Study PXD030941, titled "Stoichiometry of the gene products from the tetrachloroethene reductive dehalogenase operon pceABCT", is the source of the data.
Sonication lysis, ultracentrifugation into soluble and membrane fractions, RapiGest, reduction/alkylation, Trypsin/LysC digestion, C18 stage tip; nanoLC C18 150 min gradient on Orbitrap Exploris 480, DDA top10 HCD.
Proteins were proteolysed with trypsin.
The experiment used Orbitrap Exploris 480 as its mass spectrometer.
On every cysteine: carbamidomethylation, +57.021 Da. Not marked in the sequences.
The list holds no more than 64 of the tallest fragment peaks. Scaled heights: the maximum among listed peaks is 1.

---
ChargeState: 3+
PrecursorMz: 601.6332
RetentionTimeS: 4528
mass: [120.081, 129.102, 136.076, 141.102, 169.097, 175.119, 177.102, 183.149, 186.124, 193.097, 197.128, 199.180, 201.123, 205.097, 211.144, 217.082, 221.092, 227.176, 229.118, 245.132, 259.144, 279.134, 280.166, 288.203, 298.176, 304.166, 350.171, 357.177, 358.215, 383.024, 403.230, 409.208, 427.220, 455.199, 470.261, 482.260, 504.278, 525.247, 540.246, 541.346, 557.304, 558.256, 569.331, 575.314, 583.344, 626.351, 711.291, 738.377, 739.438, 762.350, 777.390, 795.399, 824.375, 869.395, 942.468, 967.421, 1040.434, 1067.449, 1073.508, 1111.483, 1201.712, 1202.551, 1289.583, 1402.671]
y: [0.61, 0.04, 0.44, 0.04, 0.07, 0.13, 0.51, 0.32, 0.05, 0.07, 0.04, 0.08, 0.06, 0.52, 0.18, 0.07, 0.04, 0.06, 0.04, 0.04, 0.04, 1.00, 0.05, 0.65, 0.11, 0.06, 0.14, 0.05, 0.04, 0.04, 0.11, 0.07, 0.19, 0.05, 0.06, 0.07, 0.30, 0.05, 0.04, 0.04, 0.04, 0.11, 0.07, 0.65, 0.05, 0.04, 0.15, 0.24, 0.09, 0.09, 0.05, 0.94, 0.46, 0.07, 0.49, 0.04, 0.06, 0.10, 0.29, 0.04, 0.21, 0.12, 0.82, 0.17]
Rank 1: GFVPLSEMFGYATDLR
Estimated probability: 0.99
Chemical formula: C83H123N19O24S
Calculated monoisotopic mass: 1801.8709 Da
Matched intensity: 70%
Backbone bonds with an ion: 14 of 15
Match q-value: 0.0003
Measured neutral mass: 1801.878 Da
Residues whose order the peaks leave open: G1-F2
Fragment assignments: F immonium (120.081), Y immonium (136.076), y1+ (175.119), a2+ (177.102), int PL-CO (183.149), int GY-CO (193.097), int VP (197.128), int LS (201.123), b2+ (205.097), int PL (211.144), int SE (217.082), int GY (221.092), int DL (229.118), int PLS-H2O (280.166), y2+ (288.203), int PLS (298.176), b3+ (304.166), y3+ (403.230), int PLSE (427.220), y4+ (504.278), y5-H2O+ (557.304), int PLSEM (558.256), y5+ (575.314), y6+ (738.377), y7-H2O+ (777.390), y7+ (795.399), y8+ (942.468), y9+ (1073.508), y10+ (1202.551), y11+ (1289.583), y12+ (1402.671)